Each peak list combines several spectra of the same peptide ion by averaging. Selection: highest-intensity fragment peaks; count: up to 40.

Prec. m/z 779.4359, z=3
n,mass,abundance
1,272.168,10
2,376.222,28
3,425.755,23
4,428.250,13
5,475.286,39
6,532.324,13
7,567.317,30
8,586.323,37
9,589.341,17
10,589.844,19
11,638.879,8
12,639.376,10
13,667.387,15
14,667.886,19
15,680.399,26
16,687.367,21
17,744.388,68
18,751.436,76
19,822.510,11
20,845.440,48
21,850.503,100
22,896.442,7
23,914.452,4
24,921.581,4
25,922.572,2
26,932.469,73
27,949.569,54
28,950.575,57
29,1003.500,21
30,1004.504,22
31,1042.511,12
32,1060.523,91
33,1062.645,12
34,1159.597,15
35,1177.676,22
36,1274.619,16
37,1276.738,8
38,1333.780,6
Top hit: RVPVDLAVVLDVGASTGTGTGVPR
Confidence: 99%
Molecular formula: C101H174N30O33 | Matched intensity: 98% | Cleavages seen: 16 of 23 | Stretches of unproven order: R1-D5, G19-T20, G21-V22, P23-R24
Peak annotations: {"y2": 272.17, "y4": 428.25, "y6": 586.32, "y7": 687.37, "y8": 744.39, "y9": 845.44, "y10": 932.47, "y11": 1003.50, "y12": 1060.52, "y13": 1159.60, "y14": 1274.62, "b5": 567.32, "b6": 680.40, "b7": 751.44, "b7^2": 376.22, "b8": 850.50, "b8^2": 425.76, "b9": 949.57, "b9^2": 475.29, "b10": 1062.65, "b11": 1177.68, "b11^2": 589.34, "b12": 1276.74, "b12^2": 638.88, "b13": 1333.78, "b13^2": 667.39, "y10-H2O": 914.45, "y12-H2O": 1042.51, "a8": 822.51, "a9": 921.58, "b11^2 13C": 589.84, "b12^2 13C": 639.38, "b13^2 13C": 667.89, "a9 13C": 922.57, "b9 13C": 950.58, "y11 13C": 1004.50}

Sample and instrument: The sample was sourced from Zea mays. For these spectra the fragmentation method was CID.